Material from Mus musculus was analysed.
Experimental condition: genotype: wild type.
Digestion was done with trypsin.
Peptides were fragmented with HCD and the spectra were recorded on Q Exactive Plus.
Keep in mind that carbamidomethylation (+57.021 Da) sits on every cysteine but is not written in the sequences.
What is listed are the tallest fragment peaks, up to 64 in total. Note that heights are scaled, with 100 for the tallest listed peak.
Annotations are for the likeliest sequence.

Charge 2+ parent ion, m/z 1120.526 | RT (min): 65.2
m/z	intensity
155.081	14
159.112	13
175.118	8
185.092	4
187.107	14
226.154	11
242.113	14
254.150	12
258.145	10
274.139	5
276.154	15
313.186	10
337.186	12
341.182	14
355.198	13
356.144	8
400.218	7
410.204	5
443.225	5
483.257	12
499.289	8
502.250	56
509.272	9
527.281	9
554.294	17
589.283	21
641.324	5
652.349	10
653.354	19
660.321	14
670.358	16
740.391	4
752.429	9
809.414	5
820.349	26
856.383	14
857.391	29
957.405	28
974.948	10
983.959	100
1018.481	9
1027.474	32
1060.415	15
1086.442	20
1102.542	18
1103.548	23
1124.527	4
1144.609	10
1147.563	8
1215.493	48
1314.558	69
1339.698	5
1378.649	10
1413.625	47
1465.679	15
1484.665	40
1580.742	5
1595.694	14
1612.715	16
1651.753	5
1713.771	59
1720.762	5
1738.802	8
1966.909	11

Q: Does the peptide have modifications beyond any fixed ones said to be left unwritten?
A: No modification to report.

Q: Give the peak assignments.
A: y18^2 at 983.959 | y11 at 1314.558 | y15 at 1713.771 | y4 at 502.250 | y10 at 1215.493 | y12 at 1413.625 | y13 at 1484.665 | y19^2 at 1027.474 | y15^2 at 857.391 | y8 at 957.405 | y7 at 820.349 | y5 at 589.283 | y9 at 1086.442 | internal-PGVTQA at 554.294 | y14 at 1612.715 | y2 at 276.154 | internal-SPG at 242.113 | b2 at 187.107 | internal-PG at 155.081 | internal-VSPG at 341.182 | y6 at 660.321 | y14-NH3 at 1595.694 | a2 at 159.112 | internal-PGVT at 355.198 | internal-PGV at 254.150 | internal-PGVTQ at 483.257 | y18 at 1966.909 | y18-H2O^2 at 974.948 | y2-H2O at 258.145 | b6 at 527.281 | b6-H2O at 509.272 | internal-PEE at 356.144 | a6 at 499.289 | b17 at 1738.802 | internal-VTQA at 400.218 | b5-H2O at 410.204 | b9-H2O at 809.414 | b15 at 1580.742 | b3 at 274.139 | internal-SP at 185.092

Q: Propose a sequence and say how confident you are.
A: SVSPGVTQAVVEEHCASPEEK
Match confidence: 99%

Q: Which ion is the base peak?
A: m/z 983.959 is y18^2: the last 18 residues (PGVTQAVVEEHCASPEEK), charge 2+.